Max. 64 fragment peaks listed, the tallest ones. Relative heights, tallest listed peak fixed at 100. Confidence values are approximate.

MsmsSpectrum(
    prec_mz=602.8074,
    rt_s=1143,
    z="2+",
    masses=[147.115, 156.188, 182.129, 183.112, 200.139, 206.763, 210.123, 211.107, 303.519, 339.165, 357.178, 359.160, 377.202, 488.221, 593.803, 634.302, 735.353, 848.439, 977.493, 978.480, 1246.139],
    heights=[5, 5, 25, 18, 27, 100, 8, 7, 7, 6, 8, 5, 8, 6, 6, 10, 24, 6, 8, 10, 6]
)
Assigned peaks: 200.139 a_2; 735.353 y_7; 634.302 y_6; 977.493 y_9; 210.123 b_2-H2O; 377.202 y_3; 357.178 b_3; 211.107 b_2-NH3; 848.439 y_8; 339.165 b_3-H2O; 593.803 precursor-H2O²⁺; 147.115 y_1; 359.160 int. TGAE
Best candidate: QVEITGAETEK
Match confidence: 99%
Mods: none
Mass error: +1.6 ppm
Matched intensity: 42%
Bond coverage: 6 of 10
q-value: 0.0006
Source protein: Small ribosomal subunit protein eS6 (rps6e, Q8U3H8)
Protein positions: 18-28
Protein's organism: Pyrococcus furiosus
Order taken from the database: Q1-V2, G6-E8, T9-E10

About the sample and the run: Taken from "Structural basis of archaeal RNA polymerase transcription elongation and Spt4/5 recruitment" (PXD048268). Organism(s): Pyrococcus furiosus. Experimental condition: strain: HisOnly; material: His-tag affinity eluate from cell lysate; genotype: plasmid expressing 6xHis-tag only; treatment: pulldown bait: His-tag only (control); time: 12 hours growth; medium: half-strength SME with yeast extract, peptone, pyruvate; setting: 95 °C, anaerobic. Proteolytic enzyme: trypsin. MS used: Q Exactive HF.